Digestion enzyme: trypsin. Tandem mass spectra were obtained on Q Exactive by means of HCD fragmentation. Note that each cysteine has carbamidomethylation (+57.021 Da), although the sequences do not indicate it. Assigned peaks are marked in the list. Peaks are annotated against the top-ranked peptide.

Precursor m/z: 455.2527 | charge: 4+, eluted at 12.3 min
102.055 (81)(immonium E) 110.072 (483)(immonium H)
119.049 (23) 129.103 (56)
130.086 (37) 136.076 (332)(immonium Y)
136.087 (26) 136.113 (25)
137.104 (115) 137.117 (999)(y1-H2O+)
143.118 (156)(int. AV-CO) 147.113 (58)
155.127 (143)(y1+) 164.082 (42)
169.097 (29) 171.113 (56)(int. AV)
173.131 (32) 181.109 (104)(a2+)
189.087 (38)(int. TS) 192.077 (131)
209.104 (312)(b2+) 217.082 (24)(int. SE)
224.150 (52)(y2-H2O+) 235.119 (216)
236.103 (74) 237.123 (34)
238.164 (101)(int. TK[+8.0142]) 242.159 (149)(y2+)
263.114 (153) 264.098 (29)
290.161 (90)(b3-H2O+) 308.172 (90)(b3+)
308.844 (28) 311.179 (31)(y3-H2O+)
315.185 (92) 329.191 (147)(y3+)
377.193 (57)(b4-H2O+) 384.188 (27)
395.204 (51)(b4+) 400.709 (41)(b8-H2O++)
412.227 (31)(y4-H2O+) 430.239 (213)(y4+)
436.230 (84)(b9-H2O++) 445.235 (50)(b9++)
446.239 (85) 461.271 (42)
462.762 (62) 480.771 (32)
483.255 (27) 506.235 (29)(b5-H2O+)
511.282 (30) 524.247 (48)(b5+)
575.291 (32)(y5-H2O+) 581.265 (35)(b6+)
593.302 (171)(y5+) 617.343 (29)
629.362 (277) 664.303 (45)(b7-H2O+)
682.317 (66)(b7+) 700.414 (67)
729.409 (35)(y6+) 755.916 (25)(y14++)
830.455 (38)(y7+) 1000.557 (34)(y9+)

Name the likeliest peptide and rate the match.
HAVSEGTK[+8.0142]AVTK[+8.0142]YTSSK[+8.0142] [very strong]

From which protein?
Histone H2B type 3-B (H2BC26, Q8N257), residues 110 to 126 (not unique: other genes encoding it, 12).

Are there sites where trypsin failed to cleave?
There are none.